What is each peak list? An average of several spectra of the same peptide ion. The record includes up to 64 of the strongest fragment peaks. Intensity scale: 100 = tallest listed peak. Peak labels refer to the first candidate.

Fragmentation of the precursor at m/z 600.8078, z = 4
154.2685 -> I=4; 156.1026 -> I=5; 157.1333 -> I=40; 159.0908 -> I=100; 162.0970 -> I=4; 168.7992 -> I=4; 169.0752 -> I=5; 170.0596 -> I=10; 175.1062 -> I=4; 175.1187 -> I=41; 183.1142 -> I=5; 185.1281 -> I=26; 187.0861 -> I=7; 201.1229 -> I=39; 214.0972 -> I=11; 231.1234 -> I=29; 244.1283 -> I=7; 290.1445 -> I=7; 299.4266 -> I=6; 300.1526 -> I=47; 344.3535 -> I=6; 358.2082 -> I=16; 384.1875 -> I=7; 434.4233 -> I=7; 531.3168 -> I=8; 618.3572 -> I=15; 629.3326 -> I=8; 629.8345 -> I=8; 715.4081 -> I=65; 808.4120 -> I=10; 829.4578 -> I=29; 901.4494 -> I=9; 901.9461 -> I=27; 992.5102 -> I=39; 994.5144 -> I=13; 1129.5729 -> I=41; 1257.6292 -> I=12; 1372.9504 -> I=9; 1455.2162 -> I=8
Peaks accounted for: 157.13 a2; 159.09 immonium W; 175.12 y1; 183.11 internal-SL-H2O; 185.13 b2; 201.12 internal-SL; 244.13 internal-DK; 290.14 y2; 300.15 b3; 358.21 y6²⁺; 531.32 y4; 618.36 y5; 629.33 y10²⁺; 629.83 y10²⁺+i; 715.41 y6; 808.41 y13²⁺; 829.46 y7; 901.45 y14²⁺; 992.51 y8; 1129.57 y9
Shortlist:
* LADIWWDDKKHYNPSLKDR (prob. 99%)
Modifications: none
Elemental formula: C110H162N30O31
Cleavages seen: 13 of 18

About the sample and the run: Peptide fragmentation: HCD.